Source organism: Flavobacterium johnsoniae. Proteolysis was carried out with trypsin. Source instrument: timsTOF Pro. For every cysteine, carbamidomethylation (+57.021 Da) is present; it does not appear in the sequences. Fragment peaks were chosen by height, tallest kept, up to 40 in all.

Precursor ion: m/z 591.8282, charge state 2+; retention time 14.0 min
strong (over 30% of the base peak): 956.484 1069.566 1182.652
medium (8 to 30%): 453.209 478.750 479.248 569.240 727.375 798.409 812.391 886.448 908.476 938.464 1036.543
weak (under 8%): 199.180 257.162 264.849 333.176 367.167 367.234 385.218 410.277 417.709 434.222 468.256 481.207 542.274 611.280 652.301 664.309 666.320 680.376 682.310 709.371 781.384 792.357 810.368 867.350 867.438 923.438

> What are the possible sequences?
IIASAHSDLQK (prob. 0.99)

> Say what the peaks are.
956.484 y9
1182.652 p
1069.566 y10
908.476 b9
798.409 y7
938.464 y9-H2O
727.375 y6
478.750 y9 2+
1036.543 b10
453.209 int HSDL
434.222 y8-H2O 2+
680.376 b7
199.180 a2
781.384 y7-NH3
867.438 y8-H2O
257.162 y2-H2O
367.234 b4-H2O
709.371 y6-H2O

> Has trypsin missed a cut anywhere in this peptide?
No, none.

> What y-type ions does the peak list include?
y6, y7, y9 and y10.

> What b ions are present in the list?
b7, b9 and b10.